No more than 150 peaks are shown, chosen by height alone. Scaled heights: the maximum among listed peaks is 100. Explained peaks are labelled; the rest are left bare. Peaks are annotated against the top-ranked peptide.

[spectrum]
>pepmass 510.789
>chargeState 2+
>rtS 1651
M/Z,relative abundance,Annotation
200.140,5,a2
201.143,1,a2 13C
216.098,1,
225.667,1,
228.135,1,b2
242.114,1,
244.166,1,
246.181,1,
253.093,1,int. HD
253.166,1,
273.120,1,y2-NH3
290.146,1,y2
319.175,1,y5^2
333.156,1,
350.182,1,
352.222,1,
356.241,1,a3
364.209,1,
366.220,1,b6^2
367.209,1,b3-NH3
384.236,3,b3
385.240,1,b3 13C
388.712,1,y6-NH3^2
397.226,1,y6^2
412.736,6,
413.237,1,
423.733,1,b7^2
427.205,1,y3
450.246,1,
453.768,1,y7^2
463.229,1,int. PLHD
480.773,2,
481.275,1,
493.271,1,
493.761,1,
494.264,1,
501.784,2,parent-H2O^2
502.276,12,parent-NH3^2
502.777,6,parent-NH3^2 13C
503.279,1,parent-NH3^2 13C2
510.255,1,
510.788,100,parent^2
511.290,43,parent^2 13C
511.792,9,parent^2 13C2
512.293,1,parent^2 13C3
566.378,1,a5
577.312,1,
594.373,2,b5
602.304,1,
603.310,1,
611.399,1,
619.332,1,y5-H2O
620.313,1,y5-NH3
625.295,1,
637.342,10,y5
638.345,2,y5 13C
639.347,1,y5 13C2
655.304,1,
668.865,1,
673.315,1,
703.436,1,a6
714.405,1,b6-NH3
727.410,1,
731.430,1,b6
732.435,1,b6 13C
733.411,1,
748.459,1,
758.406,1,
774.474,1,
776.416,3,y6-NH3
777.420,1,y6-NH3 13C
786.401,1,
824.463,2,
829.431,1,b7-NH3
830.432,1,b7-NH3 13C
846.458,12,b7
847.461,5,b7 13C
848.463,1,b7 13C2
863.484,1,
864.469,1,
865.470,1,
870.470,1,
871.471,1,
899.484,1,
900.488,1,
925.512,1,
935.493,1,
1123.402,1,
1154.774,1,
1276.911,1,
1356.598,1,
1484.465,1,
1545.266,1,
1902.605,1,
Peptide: NIRPLHDR
Conf.: near certain
Modified residues: none | Chemical formula: C43H73N17O12 | Intensity explained: 88% | Bonds covered: 6 of 7 | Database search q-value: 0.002 | Order taken from the database: P4-L5

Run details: The peptides come from proteins digested with trypsin. The instrument was Orbitrap Exploris 480, and the fragmentation method was HCD.